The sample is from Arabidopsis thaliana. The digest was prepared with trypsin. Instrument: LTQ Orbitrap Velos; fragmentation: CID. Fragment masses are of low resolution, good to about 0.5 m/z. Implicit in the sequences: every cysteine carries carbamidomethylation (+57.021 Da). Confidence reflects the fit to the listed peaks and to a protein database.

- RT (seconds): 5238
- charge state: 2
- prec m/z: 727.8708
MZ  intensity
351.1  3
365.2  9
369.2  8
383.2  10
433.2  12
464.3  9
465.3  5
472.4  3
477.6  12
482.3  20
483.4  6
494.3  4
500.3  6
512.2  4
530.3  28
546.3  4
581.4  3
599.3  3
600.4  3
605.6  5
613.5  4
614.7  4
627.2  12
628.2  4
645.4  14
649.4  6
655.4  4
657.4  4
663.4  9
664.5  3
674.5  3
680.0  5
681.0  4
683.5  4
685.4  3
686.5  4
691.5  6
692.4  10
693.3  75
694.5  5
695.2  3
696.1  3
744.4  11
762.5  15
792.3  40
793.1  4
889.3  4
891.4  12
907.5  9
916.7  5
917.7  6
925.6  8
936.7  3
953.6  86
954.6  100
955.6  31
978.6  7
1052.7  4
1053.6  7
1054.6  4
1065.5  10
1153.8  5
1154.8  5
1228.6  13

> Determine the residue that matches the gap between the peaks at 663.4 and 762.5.
The peaks are 99.1 apart, matching valine (V) with residue mass 99.1.

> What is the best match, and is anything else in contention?
ILYSSVVYPHNY, 0.99

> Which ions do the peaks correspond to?
693.3 y5 | 792.3 y6 | 530.3 y4 | 762.5 b7 | 645.4 b6-H2O | 1228.6 y10 | 891.4 y7 | 433.2 y3 | 744.4 b7-H2O | 1065.5 y9 | 663.4 b6 | 907.5 b8-H2O | 925.6 b8 | 978.6 y8 | 694.5 y5 M+1 | 793.1 y6 M+1 | 512.2 y4-H2O | 546.3 b5-H2O | 664.5 b6 M+1